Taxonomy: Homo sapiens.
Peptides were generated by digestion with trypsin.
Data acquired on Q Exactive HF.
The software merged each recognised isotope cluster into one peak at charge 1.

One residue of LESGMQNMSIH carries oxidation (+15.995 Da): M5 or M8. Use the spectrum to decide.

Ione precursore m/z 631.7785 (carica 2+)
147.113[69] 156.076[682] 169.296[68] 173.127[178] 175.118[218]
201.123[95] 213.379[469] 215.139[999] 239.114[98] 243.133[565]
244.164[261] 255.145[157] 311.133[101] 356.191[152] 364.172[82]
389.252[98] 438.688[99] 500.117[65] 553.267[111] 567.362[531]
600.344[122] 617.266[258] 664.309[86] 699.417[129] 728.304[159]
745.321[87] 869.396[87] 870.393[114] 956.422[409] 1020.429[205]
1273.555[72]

Looking at y5 at 617.266 and y6 at 745.321, the match is with M8, not with M5. Modification site M8, peptide LESGMQNM(ox)SIH.

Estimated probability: 99%
Ion assignments: 156.076 = y1; 173.127 = int. SI-CO; 201.123 = int. SI; 215.139 = a2; 243.133 = b2; 356.191 = y3; 438.688 = y7²⁺; 617.266 = y5; 728.304 = y6-NH3; 745.321 = y6; 869.396 = y8-CH4SO; 956.422 = y9-CH4SO; 1020.429 = y9